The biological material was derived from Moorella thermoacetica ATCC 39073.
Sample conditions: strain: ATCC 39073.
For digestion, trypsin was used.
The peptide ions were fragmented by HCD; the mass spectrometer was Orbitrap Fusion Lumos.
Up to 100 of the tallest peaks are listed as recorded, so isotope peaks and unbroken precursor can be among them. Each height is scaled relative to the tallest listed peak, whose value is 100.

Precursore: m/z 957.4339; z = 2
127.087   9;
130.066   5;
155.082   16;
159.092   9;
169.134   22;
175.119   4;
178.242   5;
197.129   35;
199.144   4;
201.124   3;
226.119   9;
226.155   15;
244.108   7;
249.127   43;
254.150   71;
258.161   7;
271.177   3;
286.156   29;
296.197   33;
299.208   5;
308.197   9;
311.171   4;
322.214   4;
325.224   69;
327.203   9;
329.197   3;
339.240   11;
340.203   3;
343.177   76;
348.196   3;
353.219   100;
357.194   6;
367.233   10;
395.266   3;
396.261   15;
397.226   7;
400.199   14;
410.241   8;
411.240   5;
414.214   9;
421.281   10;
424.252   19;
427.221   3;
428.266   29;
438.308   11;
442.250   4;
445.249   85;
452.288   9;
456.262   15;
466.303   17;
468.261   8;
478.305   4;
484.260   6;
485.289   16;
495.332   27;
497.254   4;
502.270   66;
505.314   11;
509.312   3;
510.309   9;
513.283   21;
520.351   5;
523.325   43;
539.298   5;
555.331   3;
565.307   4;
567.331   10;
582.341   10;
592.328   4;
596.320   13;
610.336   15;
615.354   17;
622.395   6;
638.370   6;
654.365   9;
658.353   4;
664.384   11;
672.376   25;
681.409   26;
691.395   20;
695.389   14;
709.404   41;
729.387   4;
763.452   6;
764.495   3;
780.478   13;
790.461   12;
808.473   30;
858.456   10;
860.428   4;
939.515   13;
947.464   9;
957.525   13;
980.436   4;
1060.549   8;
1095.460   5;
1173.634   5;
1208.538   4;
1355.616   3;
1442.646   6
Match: DLGWSFLDTDTMVEER (90%)
Modified residues: none; Chemical formula: C83H124N20O30S
Matched peaks: 175.119 [y_1] | 980.436 [y_8] | 1095.460 [y_9] | 1208.538 [y_10] | 1355.616 [y_11] | 1442.646 [y_12] | 201.124 [a_2] | 159.092 [W immonium]